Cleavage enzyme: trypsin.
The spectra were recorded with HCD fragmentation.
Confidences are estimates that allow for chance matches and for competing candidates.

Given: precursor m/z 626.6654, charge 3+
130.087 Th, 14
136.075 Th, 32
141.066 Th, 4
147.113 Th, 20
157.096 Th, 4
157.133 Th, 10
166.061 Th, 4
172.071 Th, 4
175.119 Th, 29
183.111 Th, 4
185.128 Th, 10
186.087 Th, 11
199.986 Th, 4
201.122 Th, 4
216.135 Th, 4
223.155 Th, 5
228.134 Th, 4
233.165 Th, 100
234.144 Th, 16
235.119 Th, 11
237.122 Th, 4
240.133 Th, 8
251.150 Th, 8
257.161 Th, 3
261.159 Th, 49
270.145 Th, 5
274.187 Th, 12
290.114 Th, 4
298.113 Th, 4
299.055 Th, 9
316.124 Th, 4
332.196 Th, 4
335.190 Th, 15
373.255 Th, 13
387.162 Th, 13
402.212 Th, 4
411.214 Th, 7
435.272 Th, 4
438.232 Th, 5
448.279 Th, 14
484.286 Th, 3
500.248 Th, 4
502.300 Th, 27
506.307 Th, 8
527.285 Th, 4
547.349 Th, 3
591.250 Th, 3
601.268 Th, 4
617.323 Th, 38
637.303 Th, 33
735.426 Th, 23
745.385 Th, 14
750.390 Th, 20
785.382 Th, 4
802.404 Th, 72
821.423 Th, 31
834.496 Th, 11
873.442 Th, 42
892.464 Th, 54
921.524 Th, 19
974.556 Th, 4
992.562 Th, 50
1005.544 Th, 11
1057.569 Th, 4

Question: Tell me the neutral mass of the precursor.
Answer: With 1.00728 as the proton mass, (m/z − 1.00728) × 3 = 1876.974 Da.

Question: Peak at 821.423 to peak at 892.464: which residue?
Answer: The match is alanine (A): gap 71.041, residue mass 71.037.

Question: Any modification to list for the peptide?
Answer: Yes, carbamylation on the N-terminus.

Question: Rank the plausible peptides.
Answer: (carb)-GNTALHIAALAGQDEVVR
Probability correct: 0.99

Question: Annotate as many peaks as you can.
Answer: 157.133 -> internal-AL-CO | 175.119 -> y1 | 185.128 -> internal-AL | 186.087 -> internal-GQ | 223.155 -> internal-LH-CO | 251.150 -> internal-LH | 257.161 -> y2-NH3 | 274.187 -> y2 | 298.113 -> b3-H2O | 316.124 -> b3 | 373.255 -> y3 | 387.162 -> b4 | 402.212 -> b8-H2O 2+ | 411.214 -> b8 2+ | 435.272 -> internal-ALHI | 484.286 -> y4-H2O | 500.248 -> b5 | 502.300 -> y4 | 617.323 -> y5 | 637.303 -> b6 | 745.385 -> y6 | 750.390 -> b7 | 785.382 -> y7-NH3 | 802.404 -> y7 | 821.423 -> b8 | 873.442 -> y8 | 892.464 -> b9 | 1005.544 -> b10 | 1057.569 -> y10

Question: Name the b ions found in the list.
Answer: b3, b4, b5, b6, b7, b8, b9 and b10.

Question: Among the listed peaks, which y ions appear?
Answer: y1, y2, y3, y4, y5, y6, y7, y8 and y10.

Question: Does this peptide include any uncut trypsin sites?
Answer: None present.

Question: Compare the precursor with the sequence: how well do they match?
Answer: Theoretical m/z 626.6658; mass error -0.6 ppm.